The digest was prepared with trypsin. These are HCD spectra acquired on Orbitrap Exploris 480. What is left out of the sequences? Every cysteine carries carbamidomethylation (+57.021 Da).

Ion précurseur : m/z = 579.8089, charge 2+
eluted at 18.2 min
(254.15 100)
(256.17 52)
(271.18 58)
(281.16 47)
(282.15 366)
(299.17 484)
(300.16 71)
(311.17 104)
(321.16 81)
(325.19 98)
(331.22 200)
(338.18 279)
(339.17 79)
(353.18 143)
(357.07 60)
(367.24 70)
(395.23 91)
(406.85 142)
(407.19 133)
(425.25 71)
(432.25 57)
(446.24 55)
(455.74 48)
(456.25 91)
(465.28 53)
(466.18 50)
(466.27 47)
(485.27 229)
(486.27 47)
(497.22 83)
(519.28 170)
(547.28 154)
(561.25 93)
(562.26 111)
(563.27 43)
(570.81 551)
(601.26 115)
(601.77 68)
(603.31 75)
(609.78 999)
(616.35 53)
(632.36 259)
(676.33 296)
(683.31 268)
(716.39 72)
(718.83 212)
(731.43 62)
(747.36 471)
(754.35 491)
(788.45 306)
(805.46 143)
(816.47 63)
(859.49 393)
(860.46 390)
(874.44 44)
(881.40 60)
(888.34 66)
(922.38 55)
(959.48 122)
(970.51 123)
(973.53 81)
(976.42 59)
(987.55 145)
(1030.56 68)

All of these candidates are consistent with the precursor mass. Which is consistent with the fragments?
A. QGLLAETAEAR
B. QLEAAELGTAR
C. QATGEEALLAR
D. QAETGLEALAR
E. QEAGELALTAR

A fits best.

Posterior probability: 0.99
What each peak is: precursor-H2O^2 570.81, b3 299.17, y7 747.36, b3-NH3 282.15, y6 676.33, y5 547.28, b4-NH3 395.23, y9 973.53, y10 1030.56, a3 271.18, y4 446.24, b5-H2O 465.28, b5-NH3 466.27, b3-H2O 281.16